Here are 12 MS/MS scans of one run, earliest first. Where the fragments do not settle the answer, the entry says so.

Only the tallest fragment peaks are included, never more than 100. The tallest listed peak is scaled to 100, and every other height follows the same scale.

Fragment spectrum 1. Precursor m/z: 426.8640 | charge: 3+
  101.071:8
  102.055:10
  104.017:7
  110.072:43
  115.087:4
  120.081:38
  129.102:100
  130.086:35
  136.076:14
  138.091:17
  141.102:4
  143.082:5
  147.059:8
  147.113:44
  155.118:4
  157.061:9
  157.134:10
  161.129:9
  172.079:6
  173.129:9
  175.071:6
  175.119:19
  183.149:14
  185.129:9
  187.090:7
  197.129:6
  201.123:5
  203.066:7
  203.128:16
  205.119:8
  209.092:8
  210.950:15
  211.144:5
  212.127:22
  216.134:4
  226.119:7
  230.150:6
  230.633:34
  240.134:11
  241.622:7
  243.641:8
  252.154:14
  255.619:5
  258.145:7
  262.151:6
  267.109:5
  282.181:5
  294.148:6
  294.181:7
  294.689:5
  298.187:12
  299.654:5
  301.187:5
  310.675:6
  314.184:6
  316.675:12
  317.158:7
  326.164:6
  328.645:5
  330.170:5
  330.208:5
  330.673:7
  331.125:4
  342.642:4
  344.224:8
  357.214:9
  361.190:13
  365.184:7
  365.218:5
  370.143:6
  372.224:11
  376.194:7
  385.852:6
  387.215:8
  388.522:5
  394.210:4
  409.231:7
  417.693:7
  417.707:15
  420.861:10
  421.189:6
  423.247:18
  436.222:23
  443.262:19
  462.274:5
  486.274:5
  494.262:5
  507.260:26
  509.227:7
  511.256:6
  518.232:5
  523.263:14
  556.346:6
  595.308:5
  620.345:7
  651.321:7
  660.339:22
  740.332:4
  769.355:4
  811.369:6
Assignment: DKEHC[+71.0371]TEAFK, fairly high
Protein match: Plipastatin synthase subunit C (ppsC, P39847)
Protein's organism: Bacillus subtilis
Peak labels: {"102.055": "immonium E", "110.072": "immonium H", "120.081": "immonium F", "129.102": "y1-H2O", "130.086": "y1-NH3", "147.113": "y1", "187.090": "b3 2+", "216.134": "a2", "226.119": "b2-H2O", "255.619": "b4 2+", "294.181": "y2", "342.642": "b5 2+", "365.218": "y3", "388.522": "y9 3+", "420.861": "parent-H2O 3+", "421.189": "parent-NH3 3+", "494.262": "y4", "509.227": "y8-H2O 2+", "518.232": "y8 2+", "595.308": "y5", "769.355": "y6"}

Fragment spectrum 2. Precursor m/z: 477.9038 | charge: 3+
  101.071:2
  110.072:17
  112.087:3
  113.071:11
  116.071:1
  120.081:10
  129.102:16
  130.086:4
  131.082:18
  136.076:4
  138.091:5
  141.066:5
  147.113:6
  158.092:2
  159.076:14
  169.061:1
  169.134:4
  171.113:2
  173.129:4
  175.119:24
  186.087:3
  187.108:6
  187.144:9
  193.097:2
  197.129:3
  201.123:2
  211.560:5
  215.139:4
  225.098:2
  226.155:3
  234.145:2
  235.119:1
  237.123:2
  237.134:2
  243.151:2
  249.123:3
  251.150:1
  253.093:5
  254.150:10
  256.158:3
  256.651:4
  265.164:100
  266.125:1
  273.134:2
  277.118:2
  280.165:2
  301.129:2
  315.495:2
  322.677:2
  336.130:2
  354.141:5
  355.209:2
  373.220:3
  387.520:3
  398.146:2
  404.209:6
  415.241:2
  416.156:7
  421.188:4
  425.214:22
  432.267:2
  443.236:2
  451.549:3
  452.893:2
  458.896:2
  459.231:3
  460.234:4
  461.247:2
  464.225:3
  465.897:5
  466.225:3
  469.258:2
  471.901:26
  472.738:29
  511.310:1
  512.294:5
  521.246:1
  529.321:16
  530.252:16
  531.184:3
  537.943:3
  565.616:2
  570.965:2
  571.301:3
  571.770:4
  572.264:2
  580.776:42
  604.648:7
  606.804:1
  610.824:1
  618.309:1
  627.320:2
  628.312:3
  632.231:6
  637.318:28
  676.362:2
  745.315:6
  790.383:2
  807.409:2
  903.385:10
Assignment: GTLTDHYDPTRR, high
Modifications: none
Protein match: Putative membrane protease YugP (yugP, O05248)
Protein's organism: Bacillus subtilis
Residues whose order the peaks leave open: T10-R11
Peak labels: {"110.072": "immonium H", "112.087": "immonium R-NH3", "131.082": "a2", "136.076": "immonium Y", "141.066": "b2-H2O", "158.092": "y1-NH3", "159.076": "b2", "175.119": "y1", "187.144": "internal TL-CO", "197.129": "internal TL-H2O", "215.139": "internal TL", "225.098": "internal DH-CO", "253.093": "internal DH", "254.150": "b3-H2O", "256.158": "y4-H2O 2+", "256.651": "y4-NH3 2+", "265.164": "y4 2+", "273.134": "internal HY-CO", "301.129": "internal HY", "322.677": "y5 2+", "336.130": "internal TDH-H2O", "354.141": "internal TDH", "355.209": "internal PTR", "387.520": "y9 3+", "404.209": "y6 2+", "415.241": "y3-NH3", "416.156": "internal DHY", "425.214": "y10 3+", "432.267": "y3", "458.896": "y11 3+", "459.231": "y11 3+ iso1", "464.225": "y7-NH3 2+", "471.901": "parent-H2O 3+", "472.738": "y7 2+", "511.310": "y4-H2O", "512.294": "y4-NH3", "521.246": "y8-H2O 2+", "529.321": "y4", "530.252": "y8 2+", "531.184": "internal DHYD", "571.770": "y9-H2O 2+", "572.264": "y9-NH3 2+", "580.776": "y9 2+", "627.320": "y5-NH3", "628.312": "y10-H2O 2+", "637.318": "y10 2+", "790.383": "y6-NH3", "807.409": "y6", "903.385": "b8"}

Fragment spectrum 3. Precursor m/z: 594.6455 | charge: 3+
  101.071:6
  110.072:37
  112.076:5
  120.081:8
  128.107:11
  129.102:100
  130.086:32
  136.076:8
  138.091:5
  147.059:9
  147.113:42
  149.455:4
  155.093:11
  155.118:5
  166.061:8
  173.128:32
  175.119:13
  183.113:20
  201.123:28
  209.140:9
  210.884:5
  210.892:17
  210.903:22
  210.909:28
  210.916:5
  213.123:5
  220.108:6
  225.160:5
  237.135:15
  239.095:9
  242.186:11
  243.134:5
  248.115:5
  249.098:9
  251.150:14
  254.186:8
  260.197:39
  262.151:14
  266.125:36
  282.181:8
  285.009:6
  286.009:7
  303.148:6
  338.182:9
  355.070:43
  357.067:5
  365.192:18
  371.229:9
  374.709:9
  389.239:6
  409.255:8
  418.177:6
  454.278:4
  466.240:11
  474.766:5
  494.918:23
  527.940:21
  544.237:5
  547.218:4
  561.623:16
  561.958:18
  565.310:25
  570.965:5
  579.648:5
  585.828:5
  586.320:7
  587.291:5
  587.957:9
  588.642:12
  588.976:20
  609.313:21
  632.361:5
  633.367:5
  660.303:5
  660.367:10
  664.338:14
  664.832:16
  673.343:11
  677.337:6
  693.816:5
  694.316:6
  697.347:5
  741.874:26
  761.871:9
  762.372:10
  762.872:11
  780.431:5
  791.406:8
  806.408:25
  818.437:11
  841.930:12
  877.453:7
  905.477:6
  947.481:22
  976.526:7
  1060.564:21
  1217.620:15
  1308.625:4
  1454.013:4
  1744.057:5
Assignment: VTVHQPSQVC[+71.0371]KDELK, fairly high
Protein match: PTS system glucosamine-specific EIICBA component (gamP, P39816)
Protein's organism: Bacillus subtilis
Peak labels: {"101.071": "immonium Q", "110.072": "immonium H", "129.102": "y1-H2O", "130.086": "y1-NH3", "147.113": "y1", "173.128": "a2", "183.113": "b2-H2O", "201.123": "b2", "242.186": "y2-H2O", "260.197": "y2", "282.181": "b3-H2O", "338.182": "internal TVH", "365.192": "internal VHQ", "371.229": "y3-H2O", "389.239": "y3", "418.177": "internal C[+71.0371]KD", "466.240": "internal TVHQ", "494.918": "y12 3+", "527.940": "y13 3+", "547.218": "internal C[+71.0371]KDE", "561.623": "y14 3+", "561.958": "y14 3+ iso1", "565.310": "b5", "588.642": "parent-H2O 3+", "588.976": "parent-NH3 3+", "609.313": "y10 2+", "632.361": "y5", "664.338": "y11-H2O 2+", "664.832": "y11-NH3 2+", "673.343": "y11 2+", "697.347": "b12 2+", "741.874": "y12 2+", "761.871": "b13 2+", "762.372": "b13 2+ iso1", "762.872": "b13 2+ iso2", "791.406": "y13 2+", "806.408": "y6", "841.930": "y14 2+", "877.453": "b8", "905.477": "y7", "976.526": "b9", "1217.620": "y10"}

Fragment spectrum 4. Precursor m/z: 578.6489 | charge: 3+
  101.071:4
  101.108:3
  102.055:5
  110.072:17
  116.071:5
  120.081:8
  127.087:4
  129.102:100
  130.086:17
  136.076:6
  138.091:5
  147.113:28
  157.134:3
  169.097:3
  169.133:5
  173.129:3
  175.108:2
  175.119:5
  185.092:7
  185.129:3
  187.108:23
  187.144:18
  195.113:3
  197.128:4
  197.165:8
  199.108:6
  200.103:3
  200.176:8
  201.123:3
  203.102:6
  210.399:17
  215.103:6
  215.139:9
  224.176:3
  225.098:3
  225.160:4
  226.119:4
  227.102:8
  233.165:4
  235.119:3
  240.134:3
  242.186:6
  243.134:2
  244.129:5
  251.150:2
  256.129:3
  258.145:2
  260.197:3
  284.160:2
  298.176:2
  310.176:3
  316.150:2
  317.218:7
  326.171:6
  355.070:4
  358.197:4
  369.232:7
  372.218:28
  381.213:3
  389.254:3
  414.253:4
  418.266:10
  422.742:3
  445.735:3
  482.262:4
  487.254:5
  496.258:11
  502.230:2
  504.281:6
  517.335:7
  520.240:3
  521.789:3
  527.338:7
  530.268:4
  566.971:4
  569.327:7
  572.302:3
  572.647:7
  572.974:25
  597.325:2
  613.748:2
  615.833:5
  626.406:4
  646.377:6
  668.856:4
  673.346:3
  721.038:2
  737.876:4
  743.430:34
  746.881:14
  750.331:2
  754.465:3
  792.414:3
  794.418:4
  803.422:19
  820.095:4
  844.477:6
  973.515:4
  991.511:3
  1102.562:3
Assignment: KLFDKEETPEVTGLK, high
Modifications: none
Protein match: Probable cardiolipin synthase YwiE (ywiE, P45860)
Protein's organism: Bacillus subtilis
Residues whose order the peaks leave open: none
Peak labels: {"101.108": "a1", "102.055": "immonium E", "120.081": "immonium F", "129.102": "y1-H2O", "130.086": "y1-NH3", "147.113": "y1", "199.108": "internal TP", "201.123": "y4-NH3 2+", "224.176": "b2-H2O", "225.160": "b2-NH3", "227.102": "internal PE", "240.134": "internal KE-H2O", "242.186": "b2", "244.129": "b4-NH3 2+", "258.145": "internal KE", "260.197": "y2", "317.218": "y3", "326.171": "internal PEV", "372.218": "y7 2+", "381.213": "b6 2+", "389.254": "b3", "418.266": "y4", "422.742": "y8 2+", "445.735": "b7 2+", "487.254": "b4-NH3", "496.258": "b8 2+", "504.281": "b4", "517.335": "y5", "520.240": "internal FDKE", "572.647": "parent-H2O 3+", "572.974": "parent-NH3 3+", "597.325": "internal PEVTGL", "615.833": "y11 2+", "646.377": "y6", "673.346": "y12 2+", "737.876": "b13 2+", "743.430": "y7", "746.881": "y13 2+", "794.418": "b14 2+", "803.422": "y14 2+", "844.477": "y8", "973.515": "y9", "991.511": "b8", "1102.562": "y10"}

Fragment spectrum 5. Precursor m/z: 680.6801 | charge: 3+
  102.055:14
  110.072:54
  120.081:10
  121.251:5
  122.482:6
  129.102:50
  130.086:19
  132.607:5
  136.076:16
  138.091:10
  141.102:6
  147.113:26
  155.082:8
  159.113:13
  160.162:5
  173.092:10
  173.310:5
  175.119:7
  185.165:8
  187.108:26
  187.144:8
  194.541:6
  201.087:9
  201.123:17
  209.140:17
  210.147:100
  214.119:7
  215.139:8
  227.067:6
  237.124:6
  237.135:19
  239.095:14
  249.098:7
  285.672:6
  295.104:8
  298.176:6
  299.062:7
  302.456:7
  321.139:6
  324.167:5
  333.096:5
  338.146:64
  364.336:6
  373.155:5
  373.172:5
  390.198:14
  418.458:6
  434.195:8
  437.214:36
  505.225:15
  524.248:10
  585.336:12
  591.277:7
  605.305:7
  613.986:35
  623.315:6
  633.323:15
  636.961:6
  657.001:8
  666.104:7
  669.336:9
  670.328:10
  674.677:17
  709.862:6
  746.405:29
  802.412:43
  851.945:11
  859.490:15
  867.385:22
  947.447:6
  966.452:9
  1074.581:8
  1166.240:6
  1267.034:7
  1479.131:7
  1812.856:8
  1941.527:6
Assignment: AEHVSVEDVNTIIKDNEK, high
Modifications: none
Protein match: Uncharacterized protein YqzD (yqzD, O32022)
Protein's organism: Bacillus subtilis
Residues whose order the peaks leave open: E7-D8, N10-T11, N16-E17
Peak labels: {"102.055": "immonium E", "110.072": "immonium H", "129.102": "y1-H2O", "130.086": "y1-NH3", "147.113": "y1", "159.113": "internal VS-CO", "173.092": "a2", "187.108": "internal VS", "187.144": "internal TI-CO", "201.087": "b2", "209.140": "internal HV-CO", "214.119": "internal VN", "215.139": "internal TI", "237.135": "internal HV", "324.167": "internal HVS", "338.146": "b3", "373.172": "y3-NH3", "390.198": "y3", "434.195": "b8 2+", "437.214": "b4", "505.225": "y4", "524.248": "b5", "591.277": "b11 2+", "605.305": "b6-H2O", "613.986": "y16 3+", "623.315": "b6", "633.323": "y5", "657.001": "y17 3+", "674.677": "parent-H2O 3+", "746.405": "y6", "802.412": "y14 2+", "851.945": "y15 2+", "859.490": "y7", "867.385": "b8", "966.452": "b9", "1074.581": "y9"}

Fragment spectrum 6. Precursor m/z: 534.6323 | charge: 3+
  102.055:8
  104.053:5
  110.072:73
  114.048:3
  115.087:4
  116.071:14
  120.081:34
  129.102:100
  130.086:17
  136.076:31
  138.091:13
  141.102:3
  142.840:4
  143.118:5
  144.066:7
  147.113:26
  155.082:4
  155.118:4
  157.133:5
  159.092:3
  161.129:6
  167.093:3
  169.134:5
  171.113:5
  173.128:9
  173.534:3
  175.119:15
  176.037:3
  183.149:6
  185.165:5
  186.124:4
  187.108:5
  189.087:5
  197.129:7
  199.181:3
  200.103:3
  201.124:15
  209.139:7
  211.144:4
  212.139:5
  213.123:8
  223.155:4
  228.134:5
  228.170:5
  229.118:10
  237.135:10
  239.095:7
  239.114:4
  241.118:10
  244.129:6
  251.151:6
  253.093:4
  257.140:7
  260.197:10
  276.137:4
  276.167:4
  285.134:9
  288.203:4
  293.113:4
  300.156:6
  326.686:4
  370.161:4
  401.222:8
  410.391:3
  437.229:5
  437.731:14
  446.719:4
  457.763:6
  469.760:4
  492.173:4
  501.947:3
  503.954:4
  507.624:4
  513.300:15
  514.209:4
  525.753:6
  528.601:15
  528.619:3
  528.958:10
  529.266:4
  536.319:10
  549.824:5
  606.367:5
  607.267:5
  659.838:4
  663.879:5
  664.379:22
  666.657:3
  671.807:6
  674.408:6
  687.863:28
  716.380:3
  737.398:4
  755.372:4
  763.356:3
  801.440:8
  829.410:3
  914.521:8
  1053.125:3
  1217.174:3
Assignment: M[Oxidation]KDLAILHQTFIR, fairly high
Modifications: oxidation on M1
Protein match: Uncharacterized HTH-type transcriptional regulator YobV (yobV, O34920)
Protein's organism: Bacillus subtilis
Residues whose order the peaks leave open: M1-K2, A5-I6, T10-F11
Peak labels: {"104.053": "immonium M", "110.072": "immonium H", "120.081": "immonium F", "175.119": "y1", "212.139": "b2-CH4SO", "276.137": "b2", "288.203": "y2", "300.156": "internal DLA", "401.222": "y6 2+", "457.763": "y7 2+", "469.760": "b8 2+", "513.300": "parent-CH4SO 3+", "528.958": "parent-NH3 3+", "536.319": "y4", "549.824": "y9 2+", "606.367": "y10 2+", "663.879": "y11 2+", "664.379": "y5", "801.440": "parent 2+", "914.521": "y7"}

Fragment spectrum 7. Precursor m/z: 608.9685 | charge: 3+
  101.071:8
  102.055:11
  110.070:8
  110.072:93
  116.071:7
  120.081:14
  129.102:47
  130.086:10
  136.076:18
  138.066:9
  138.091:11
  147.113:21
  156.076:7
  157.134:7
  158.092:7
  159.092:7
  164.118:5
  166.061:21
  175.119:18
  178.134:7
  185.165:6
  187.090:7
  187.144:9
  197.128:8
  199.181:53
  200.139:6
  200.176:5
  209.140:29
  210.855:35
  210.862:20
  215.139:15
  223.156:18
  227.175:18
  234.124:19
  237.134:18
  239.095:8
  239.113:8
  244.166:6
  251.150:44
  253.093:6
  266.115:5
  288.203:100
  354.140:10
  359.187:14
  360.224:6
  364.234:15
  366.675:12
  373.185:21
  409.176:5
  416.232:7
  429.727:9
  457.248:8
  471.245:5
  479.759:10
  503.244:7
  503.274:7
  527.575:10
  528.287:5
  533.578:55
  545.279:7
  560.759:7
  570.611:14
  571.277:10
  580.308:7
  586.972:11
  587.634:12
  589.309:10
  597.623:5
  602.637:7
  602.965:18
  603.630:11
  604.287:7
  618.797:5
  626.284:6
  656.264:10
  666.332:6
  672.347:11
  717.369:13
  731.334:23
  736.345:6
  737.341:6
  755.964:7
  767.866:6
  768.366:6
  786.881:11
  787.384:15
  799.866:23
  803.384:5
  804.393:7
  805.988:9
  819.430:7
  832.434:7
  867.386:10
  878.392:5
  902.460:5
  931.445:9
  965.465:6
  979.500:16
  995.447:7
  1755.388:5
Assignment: LLHTDHIQMM[Oxidation]WDLR, high
Modifications: oxidation on M10
Protein match: 5-amino-6-(5-phospho-D-ribitylamino)uracil phosphatase YcsE (ycsE, P42962)
Protein's organism: Bacillus subtilis
Residues whose order the peaks leave open: T4-D5, W11-D12
Peak labels: {"101.071": "immonium Q", "110.072": "immonium H", "158.092": "y1-NH3", "159.092": "immonium W", "175.119": "y1", "199.181": "a2", "227.175": "b2", "288.203": "y2", "354.140": "internal HTD", "359.187": "b6 2+", "364.234": "b3", "471.245": "b8-NH3 2+", "479.759": "b8 2+", "533.578": "y12 3+", "545.279": "b9 2+", "571.277": "y13 3+", "580.308": "b5", "587.634": "parent-CH4SO 3+", "589.309": "y4", "602.965": "parent-H2O 3+", "618.797": "b10 2+", "672.347": "y5-CH4SO", "717.369": "b6", "731.334": "y11 2+", "736.345": "y5", "767.866": "y12-CH4SO 2+", "768.366": "y12-CH4SO 2+ iso1", "799.866": "y12 2+", "803.384": "y6-CH4SO", "867.386": "y6", "931.445": "y7-CH4SO", "995.447": "y7"}

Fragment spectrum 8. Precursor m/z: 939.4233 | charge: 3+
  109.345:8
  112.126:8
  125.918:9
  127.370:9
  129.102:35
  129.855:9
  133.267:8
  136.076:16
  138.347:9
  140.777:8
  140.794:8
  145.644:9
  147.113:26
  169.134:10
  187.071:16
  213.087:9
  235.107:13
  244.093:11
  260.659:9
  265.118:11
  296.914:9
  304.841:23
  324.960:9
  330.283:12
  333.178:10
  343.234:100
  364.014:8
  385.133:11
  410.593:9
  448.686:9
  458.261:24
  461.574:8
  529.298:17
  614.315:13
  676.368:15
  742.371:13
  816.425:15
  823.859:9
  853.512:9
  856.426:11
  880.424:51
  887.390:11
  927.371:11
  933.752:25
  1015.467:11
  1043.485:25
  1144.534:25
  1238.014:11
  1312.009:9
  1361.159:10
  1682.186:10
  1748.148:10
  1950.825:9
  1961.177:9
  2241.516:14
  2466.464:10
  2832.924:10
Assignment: LKDAADQTGDIDADDQTYGM[Oxidation]FADPVK, fairly high
Modifications: oxidation on M20
Protein match: Uncharacterized protein YhgE (yhgE, P32399)
Protein's organism: Bacillus subtilis
Residues whose order the peaks leave open: L1-D6, T8-D10, I11-Q16, G19-M20, P24-V25
Peak labels: {"129.102": "y1-H2O", "136.076": "immonium Y", "147.113": "y1", "187.071": "internal DA", "213.087": "internal DP", "244.093": "internal DQ", "265.118": "internal TY", "343.234": "y3", "458.261": "y4", "529.298": "y5", "614.315": "b6", "676.368": "y6", "742.371": "b7", "816.425": "y8-CH4SO", "880.424": "y8", "887.390": "b17 2+", "933.752": "parent-NH3 3+", "1015.467": "b10", "1043.485": "y9", "1144.534": "y10"}

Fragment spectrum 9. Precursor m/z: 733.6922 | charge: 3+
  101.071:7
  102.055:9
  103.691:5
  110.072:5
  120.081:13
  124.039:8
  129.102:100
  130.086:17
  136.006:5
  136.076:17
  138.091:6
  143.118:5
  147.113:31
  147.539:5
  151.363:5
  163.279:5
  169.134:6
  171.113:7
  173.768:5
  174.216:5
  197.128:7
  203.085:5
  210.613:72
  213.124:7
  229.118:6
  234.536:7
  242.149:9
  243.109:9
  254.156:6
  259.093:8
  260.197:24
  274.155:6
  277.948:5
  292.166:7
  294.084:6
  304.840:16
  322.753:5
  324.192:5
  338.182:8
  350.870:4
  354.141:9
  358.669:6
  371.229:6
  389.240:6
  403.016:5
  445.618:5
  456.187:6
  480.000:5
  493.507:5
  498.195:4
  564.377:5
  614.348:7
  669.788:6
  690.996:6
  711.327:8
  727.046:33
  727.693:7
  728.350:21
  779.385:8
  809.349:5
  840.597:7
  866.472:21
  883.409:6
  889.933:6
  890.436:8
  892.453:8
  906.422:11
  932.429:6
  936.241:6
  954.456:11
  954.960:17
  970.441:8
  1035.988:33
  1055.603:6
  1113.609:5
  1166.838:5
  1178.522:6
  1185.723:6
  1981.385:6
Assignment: KYEMESARPVDFDIEELK, fairly high
Modifications: none
Protein match: Gluconeogenesis factor (mgfK, O06974)
Protein's organism: Bacillus subtilis
Residues whose order the peaks leave open: M4-E15
Peak labels: {"102.055": "immonium E", "120.081": "immonium F", "129.102": "y1-H2O", "130.086": "y1-NH3", "136.076": "immonium Y", "147.113": "y1", "260.197": "y2", "274.155": "b2-H2O", "292.166": "b2", "371.229": "y3-H2O", "389.240": "y3", "690.996": "y17 3+", "727.693": "parent-H2O 3+", "889.933": "y15 2+", "890.436": "y15 2+ iso1", "954.456": "y16 2+", "954.960": "y16 2+ iso1", "970.441": "b16 2+", "1035.988": "y17 2+"}

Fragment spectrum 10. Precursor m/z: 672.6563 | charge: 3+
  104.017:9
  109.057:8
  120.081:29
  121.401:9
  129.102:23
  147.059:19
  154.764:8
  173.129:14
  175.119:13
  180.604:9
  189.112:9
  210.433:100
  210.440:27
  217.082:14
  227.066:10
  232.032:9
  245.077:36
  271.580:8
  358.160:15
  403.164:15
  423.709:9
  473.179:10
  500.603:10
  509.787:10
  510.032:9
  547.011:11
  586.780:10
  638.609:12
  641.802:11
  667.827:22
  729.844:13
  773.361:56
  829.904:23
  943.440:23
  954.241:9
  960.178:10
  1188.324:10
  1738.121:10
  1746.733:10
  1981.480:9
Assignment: EDIISLC[+71.0371]DIALEM[+15.9949]NHGR, fairly high
Protein match: Uncharacterized ABC transporter ATP-binding protein YybJ (yybJ, P37494)
Protein's organism: Bacillus subtilis
Peak labels: {"175.119": "y1", "217.082": "a2", "227.066": "b2-H2O", "245.077": "b2", "358.160": "b3", "403.164": "internal LC[+71.0371]D", "729.844": "y12 2+", "773.361": "y13 2+", "829.904": "y14 2+", "943.440": "y8"}

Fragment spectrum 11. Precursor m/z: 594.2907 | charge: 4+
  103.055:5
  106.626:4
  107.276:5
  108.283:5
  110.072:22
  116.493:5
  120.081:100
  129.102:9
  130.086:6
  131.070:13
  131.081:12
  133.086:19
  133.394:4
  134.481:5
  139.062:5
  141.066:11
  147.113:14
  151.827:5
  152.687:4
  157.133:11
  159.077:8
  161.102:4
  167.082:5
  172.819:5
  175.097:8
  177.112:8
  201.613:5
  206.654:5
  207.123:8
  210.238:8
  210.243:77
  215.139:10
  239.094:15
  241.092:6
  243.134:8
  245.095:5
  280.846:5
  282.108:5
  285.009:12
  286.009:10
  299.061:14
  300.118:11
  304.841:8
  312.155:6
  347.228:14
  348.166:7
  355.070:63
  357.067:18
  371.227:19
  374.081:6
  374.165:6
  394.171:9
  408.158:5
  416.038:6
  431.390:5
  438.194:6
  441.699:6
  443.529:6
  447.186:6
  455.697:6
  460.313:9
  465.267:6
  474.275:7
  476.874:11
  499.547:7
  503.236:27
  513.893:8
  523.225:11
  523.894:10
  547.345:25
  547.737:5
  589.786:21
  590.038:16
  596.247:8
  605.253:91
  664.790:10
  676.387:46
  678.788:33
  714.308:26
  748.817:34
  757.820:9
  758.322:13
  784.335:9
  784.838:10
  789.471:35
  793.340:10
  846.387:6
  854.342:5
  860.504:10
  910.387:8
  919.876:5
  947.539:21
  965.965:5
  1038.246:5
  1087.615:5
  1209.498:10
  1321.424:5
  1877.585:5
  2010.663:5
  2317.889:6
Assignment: HEVHPM[Oxidation]YPSDFASALESLSLK, high
Modifications: oxidation on M6
Protein match: Putative protein YfkA (yfkA, O34400)
Protein's organism: Bacillus subtilis
Residues whose order the peaks leave open: H1-H4, P5-M6, P8-S9, S19-L20
Peak labels: {"110.072": "immonium H", "120.081": "immonium F", "129.102": "y1-H2O", "130.086": "y1-NH3", "131.081": "internal AS-CO", "141.066": "internal AS-H2O", "147.113": "y1", "159.077": "internal AS", "215.139": "internal LE-CO", "243.134": "internal LE", "245.095": "internal PM[Oxidation]", "282.108": "internal PSD-H2O", "300.118": "internal PSD", "347.228": "y3", "348.166": "b3-H2O", "374.165": "b6 2+", "408.158": "internal PM[Oxidation]Y", "447.186": "internal PSDF", "455.697": "b7 2+", "460.313": "y4", "465.267": "y9-H2O 2+", "474.275": "y9 2+", "503.236": "b4", "547.345": "y5", "547.737": "b9 2+", "589.786": "parent-H2O 4+", "590.038": "parent-NH3 4+", "596.247": "b10-H2O 2+", "605.253": "b10 2+", "676.387": "y6", "678.788": "b11 2+", "714.308": "b12 2+", "748.817": "b13-H2O 2+", "757.820": "b13 2+", "758.322": "b13 2+ iso1", "784.335": "b14-H2O 2+", "784.838": "b14-H2O 2+ iso1", "789.471": "y7", "793.340": "b14 2+", "846.387": "b7-CH4SO", "860.504": "y8", "910.387": "b7", "947.539": "y9", "1209.498": "b10"}

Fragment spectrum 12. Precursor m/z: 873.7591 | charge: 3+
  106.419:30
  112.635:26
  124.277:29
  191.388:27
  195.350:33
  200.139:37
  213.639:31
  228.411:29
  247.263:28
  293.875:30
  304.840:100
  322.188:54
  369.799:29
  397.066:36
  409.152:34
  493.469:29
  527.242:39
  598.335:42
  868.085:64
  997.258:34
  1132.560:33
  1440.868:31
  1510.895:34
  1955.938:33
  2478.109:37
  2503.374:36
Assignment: NIAHDINQM[Oxidation]QNQQEIIDYLFR, low
Peak labels: {"200.139": "a2", "322.188": "y2", "527.242": "b9 2+", "598.335": "y4", "868.085": "parent-NH3 3+", "1955.938": "y15"}

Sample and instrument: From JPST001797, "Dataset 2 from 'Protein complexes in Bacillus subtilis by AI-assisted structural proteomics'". Biological source: Bacillus subtilis subsp. subtilis str. 168. Conditions of this sample: strain: 168; material: cell debris (insoluble fraction); treatment: in-cell crosslinking with DSSO; fraction: SCX 14. Digestion: trypsin. Acquisition was done on Q Exactive HF.